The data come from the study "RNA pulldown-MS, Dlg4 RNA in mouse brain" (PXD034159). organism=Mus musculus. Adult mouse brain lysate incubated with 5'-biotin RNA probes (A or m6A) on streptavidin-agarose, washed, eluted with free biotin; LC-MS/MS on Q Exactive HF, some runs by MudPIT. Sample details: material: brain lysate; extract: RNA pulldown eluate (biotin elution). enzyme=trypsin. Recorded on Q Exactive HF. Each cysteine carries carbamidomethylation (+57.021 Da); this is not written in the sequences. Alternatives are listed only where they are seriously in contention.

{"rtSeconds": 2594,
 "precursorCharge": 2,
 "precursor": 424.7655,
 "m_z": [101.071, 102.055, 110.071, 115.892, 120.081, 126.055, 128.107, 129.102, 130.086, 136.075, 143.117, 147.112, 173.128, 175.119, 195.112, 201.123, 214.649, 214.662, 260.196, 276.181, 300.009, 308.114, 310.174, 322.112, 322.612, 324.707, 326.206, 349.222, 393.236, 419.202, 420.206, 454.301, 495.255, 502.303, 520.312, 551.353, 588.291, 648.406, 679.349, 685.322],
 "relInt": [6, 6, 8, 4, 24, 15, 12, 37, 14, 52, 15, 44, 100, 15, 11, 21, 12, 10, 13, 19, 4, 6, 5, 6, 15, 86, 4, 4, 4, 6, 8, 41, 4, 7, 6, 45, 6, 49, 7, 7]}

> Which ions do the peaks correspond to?
147.112,y1
454.301,y4
551.353,y5
276.181,y5^2
648.406,y6
324.707,y6^2
201.123,b2
129.102,y1-H2O
130.086,y1-NH3
173.128,a2
195.112,internal PP
502.303,internal PPLPP

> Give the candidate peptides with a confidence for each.
LSPPLPPK (prob. 0.90)